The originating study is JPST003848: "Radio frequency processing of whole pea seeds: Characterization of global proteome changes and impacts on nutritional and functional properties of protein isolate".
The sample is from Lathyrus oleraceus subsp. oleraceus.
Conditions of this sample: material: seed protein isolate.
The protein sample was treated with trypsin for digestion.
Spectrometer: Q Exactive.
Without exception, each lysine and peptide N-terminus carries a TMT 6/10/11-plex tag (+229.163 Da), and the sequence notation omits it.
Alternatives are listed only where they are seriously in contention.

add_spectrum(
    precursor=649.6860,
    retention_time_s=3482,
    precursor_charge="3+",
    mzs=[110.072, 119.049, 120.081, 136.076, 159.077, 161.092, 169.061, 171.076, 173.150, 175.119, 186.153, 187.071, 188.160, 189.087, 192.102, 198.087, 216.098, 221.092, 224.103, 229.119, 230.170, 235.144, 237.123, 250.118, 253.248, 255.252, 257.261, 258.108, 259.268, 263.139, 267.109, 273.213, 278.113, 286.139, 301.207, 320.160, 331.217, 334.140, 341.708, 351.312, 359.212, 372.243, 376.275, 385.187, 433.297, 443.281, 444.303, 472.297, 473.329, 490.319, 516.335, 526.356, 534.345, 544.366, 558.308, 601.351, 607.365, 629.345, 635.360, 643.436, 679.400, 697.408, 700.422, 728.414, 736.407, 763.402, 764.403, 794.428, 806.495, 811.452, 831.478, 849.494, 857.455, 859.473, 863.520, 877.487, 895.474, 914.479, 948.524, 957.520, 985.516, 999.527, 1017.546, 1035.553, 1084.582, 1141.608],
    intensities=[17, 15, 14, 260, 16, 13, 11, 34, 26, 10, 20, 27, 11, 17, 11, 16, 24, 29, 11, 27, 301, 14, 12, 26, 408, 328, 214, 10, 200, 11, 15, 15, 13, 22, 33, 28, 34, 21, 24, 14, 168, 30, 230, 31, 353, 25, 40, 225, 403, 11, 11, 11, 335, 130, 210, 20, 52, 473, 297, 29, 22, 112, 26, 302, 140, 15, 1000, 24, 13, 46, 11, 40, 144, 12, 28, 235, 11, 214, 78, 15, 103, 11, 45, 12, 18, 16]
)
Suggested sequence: ELYEIASTNYTGK (0.99)
PTMs: only the fixed ones
Molecular formula: C82[13C]8H141N17[15N]2O28
Monoisotopic mass: 1946.0403 Da
Precursor error: -2.1 ppm
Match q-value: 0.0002
From protein: GST C-terminal domain-containing protein (KIW84_073358, A0A9D4ZX85)
Location: 145-157
Protein's organism: Pisum sativum
Observed mass: 1946.036 Da
Matched peaks:
m/z 136.076: immonium Y
m/z 159.077: internal AS
m/z 161.092: internal ST-CO
m/z 171.076: internal ST-H2O
m/z 189.087: internal ST
m/z 198.087: internal TN-H2O
m/z 216.098: internal TN
m/z 230.170: tag ion
m/z 250.118: internal NY-CO
m/z 278.113: internal NY
m/z 331.217: a1
m/z 359.212: b1
m/z 376.275: y1
m/z 433.297: y2
m/z 444.303: a2
m/z 472.297: b2
m/z 516.335: y3-H2O
m/z 534.345: y3
m/z 607.365: a3
m/z 635.360: b3
m/z 679.400: y4-H2O
m/z 697.408: y4
m/z 736.407: a4
m/z 764.403: b4
m/z 794.428: y5-NH3
m/z 811.452: y5
m/z 849.494: a5
m/z 859.473: b5-H2O
m/z 877.487: b5
m/z 895.474: y6-NH3
m/z 948.524: b6
m/z 999.527: y7
m/z 1017.546: b7-H2O
m/z 1035.553: b7